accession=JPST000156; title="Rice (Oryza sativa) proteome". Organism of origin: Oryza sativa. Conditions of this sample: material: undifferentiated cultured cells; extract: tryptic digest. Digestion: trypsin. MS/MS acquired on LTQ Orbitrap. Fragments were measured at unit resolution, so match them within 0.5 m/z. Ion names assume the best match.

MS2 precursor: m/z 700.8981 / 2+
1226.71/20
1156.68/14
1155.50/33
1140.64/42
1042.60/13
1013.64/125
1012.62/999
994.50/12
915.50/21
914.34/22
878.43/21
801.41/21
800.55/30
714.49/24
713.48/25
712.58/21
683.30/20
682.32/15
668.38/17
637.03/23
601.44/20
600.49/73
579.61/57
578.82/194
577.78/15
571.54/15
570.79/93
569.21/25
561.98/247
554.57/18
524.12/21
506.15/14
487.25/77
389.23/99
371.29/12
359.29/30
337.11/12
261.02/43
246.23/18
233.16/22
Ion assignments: 1012.62 y9; 561.98 y10-H2O^2; 1013.64 y9 isotope; 389.23 b3; 570.79 y10^2; 487.25 y4; 600.49 y5; 261.02 b2; 1140.64 y10; 1155.50 b10; 359.29 y3; 800.55 y7; 713.48 y6; 233.16 a2; 801.41 b7; 1226.71 b11; 246.23 y2; 1156.68 b10 isotope; 1042.60 b9
Best candidate: FLQPDSLLQLAR
Posterior probability: 99%
Modifications: none
Elemental formula: C64H105N17O18
Error: -0.5 ppm
Intensity explained: 77%
Bonds covered: 9 of 11
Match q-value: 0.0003
Measured neutral mass: 1399.782 Da